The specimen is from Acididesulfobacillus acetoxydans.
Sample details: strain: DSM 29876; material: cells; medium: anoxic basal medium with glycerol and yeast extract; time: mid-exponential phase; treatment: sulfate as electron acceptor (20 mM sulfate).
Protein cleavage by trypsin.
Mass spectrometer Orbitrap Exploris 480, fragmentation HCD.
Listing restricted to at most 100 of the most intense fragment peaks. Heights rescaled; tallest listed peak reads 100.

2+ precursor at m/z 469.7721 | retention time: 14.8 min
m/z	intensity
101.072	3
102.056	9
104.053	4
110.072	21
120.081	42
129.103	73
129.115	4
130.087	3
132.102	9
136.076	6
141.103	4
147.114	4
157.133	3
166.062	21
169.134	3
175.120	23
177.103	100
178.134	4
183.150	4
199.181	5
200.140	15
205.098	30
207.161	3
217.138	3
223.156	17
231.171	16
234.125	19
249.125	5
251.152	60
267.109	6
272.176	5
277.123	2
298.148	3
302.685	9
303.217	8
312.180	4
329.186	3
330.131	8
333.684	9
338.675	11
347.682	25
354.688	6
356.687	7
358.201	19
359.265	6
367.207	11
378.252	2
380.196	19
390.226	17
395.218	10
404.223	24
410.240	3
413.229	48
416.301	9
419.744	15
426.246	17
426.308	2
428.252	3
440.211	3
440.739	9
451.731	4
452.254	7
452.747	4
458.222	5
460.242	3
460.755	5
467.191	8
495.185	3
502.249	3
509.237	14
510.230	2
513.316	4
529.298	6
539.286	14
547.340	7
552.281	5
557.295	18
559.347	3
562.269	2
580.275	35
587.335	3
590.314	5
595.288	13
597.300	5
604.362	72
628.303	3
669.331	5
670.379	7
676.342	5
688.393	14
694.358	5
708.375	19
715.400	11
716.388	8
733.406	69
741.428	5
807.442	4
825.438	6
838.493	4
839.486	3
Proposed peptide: LHEEAKVL (prob. 99%)
Formula: C42H71N11O13
Mass error: +6.8 ppm
Explained intensity: 30%
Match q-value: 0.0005
Protein match: Electron transfer flavoprotein subunit beta (DEACI_0459, A0A8S0X370)
Taxon: Acididesulfobacillus acetoxydans
Neutral mass: 937.530 Da
Residues whose order the peaks leave open: none
Explained peaks: {"102.06": "imm. E", "110.07": "imm. H", "132.10": "y1", "223.16": "a2", "231.17": "y2", "251.15": "b2", "329.19": "EAK internal", "330.13": "EEA internal", "354.69": "b6(2+)", "359.27": "y3", "380.20": "b3", "395.22": "b7-H2O(2+)", "404.22": "b7(2+)", "413.23": "y7(2+)", "428.25": "EAKV internal", "467.19": "HEEA internal", "509.24": "b4", "552.28": "a5", "559.35": "y5", "562.27": "b5-H2O", "580.28": "b5", "670.38": "y6-H2O", "688.39": "y6", "708.38": "b6", "807.44": "b7"}